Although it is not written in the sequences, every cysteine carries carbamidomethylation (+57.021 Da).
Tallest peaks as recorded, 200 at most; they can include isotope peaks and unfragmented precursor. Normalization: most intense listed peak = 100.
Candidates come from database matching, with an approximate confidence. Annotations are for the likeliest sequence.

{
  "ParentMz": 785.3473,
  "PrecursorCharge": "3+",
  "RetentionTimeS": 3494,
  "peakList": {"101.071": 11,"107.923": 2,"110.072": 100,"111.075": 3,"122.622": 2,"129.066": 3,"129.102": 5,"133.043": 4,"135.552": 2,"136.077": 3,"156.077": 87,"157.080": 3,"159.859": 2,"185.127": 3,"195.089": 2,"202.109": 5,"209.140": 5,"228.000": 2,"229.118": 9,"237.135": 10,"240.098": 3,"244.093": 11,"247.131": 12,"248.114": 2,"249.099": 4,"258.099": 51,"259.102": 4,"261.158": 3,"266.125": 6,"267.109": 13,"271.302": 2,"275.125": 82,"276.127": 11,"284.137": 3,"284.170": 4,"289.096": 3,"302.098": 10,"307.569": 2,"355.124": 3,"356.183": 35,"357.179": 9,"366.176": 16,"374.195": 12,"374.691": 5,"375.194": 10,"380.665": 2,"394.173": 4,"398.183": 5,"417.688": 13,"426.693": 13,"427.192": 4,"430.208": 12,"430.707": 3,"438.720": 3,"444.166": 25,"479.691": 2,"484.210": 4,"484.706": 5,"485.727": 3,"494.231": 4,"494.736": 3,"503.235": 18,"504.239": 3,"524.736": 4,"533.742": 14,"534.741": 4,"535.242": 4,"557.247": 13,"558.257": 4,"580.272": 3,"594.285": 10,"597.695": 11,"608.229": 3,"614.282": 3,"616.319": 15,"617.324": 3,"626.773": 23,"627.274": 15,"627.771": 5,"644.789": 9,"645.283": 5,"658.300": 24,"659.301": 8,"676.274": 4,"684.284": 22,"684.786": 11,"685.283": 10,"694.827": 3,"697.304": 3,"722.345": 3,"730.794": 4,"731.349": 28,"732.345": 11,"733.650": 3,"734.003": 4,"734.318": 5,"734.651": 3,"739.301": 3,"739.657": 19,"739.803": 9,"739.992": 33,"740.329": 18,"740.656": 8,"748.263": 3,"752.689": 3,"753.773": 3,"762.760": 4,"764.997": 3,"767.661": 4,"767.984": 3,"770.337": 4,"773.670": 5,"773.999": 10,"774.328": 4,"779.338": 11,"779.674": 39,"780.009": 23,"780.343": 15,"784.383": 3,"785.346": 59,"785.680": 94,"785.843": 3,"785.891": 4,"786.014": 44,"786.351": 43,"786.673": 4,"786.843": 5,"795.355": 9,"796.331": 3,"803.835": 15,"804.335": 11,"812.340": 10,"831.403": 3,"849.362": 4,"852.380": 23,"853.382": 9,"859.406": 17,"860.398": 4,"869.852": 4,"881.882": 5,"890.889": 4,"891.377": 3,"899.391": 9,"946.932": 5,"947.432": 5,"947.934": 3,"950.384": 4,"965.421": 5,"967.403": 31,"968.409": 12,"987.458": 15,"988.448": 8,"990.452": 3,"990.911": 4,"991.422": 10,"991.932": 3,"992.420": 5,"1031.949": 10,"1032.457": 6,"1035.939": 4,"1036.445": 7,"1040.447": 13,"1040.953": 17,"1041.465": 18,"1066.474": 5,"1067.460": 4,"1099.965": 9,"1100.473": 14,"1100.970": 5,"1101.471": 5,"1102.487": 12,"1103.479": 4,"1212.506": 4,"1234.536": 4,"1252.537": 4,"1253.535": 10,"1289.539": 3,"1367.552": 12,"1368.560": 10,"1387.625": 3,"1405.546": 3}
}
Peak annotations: 156.077 y1 +H | 284.137 y2 +Q | 444.166 y3 +C | 557.247 y4 +I | 658.300 y5 +T | 795.355 y6 +H | 398.183 y6++ | 852.380 y7 +G | 426.693 y7++ | 967.403 y8 +D | 484.210 y8++ | 1066.474 y9 +V | 533.742 y9++ | 1252.537 y11 +GE | 626.773 y11++ | 1367.552 y12 +N(deam) | 684.284 y12++ | 812.340 y14++ +QQ | 869.852 y15++ +D | 990.911 y17++ +EL | 1040.447 y18++ +V | 739.657 y19+++ +H | 275.125 b2 +HH | 374.195 b3 +V | 503.235 b4 +E | 616.319 b5 +L | 731.349 b6 +D | 366.176 b6++ | 859.406 b7 +Q | 430.208 b7++ | 987.458 b8 +Q | 494.231 b8++ | 1102.487 b9 +N(deam) | 644.789 b11++ +GE | 1387.625 b12 +V | 899.391 b16++ | 1035.939 b18++ +IC | 1099.965 b19++ +Q | 266.125 y2-H2O | 267.109 y2-NH3 | 417.688 y7-H2O++ | 950.384 y8-NH3 | 524.736 y9-H2O++ | 1234.536 y11-H2O | 739.301 y13-H2O++ | 739.803 y13-NH3++ | 803.835 y14-NH3++ | 1031.949 y18-NH3++ | 1100.473 y19-NH3++ | 356.183 b3-H2O | 485.727 b8-NH3++ | 890.889 b16-NH3++ | 946.932 b17-H2O++ | 247.131 a2 | 779.338 p-H2O+++ | 779.674 p-NH3+++ | 785.346 p+++ | 195.089 int(GH) | 209.140 int(HV-CO) | 229.118 int(VE) | 237.135 int(HV) | 244.093 int(DQ) | 289.096 int(CQ) | 302.098 int(N(deam)GE) | 357.179 int(LDQ) | 101.071 Imm-Q | 110.072 Imm-H | 133.043 Imm-C(cam) | 111.075 Imm-H iso1 | 157.080 y1 iso1 | 276.127 b2 iso1 | 427.192 y7++ iso1 | 430.707 b7++ iso1 | 494.736 b8++ iso1 | 504.239 b4 iso1 | 617.324 b5 iso1 | 627.274 y11++ iso1 | 627.771 y11++ iso2 | 659.301 y5 iso1 | 684.786 y12++ iso1 | 685.283 y12++ iso2 | 739.992 y19+++ iso1 | 740.329 y19+++ iso2 | 780.009 p-NH3+++ iso1 | 780.343 p-NH3+++ iso2 | 785.680 p+++ iso1 | 786.014 p+++ iso2 | 786.351 p+++ iso3 | 804.335 y14-NH3++ iso1 | 853.382 y7 iso1 | 947.432 b17-H2O++ iso1 | 947.934 b17-H2O++ iso2 | 968.409 y8 iso1 | 1032.457 y18-NH3++ iso1 | 1036.445 b18++ iso1 | 1040.953 y18++ iso1 | 1100.970 y19-NH3++ iso1 | 1101.471 y19-NH3++ iso2 | 1368.560 y12 iso1
Call: HHVELDQQN(deam)GEVDGHTICQH, probability 99%
Chemical formula: C96H144N32O36S
Calculated monoisotopic mass: 2353.0142 Da
Explained intensity: 79%
Organism: Homo sapiens
Residues whose order the peaks leave open: G10-E11

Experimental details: The sample was prepared from Homo sapiens. Conditions of this sample: material: formalin-fixed paraffin-embedded tumor tissue; clinical group: diffuse large B-cell lymphoma; mixed: patient tumor and super-SILAC cell line standard; extract: tryptic peptides, strong anion exchange fractionation. The peptide ions were fragmented by HCD.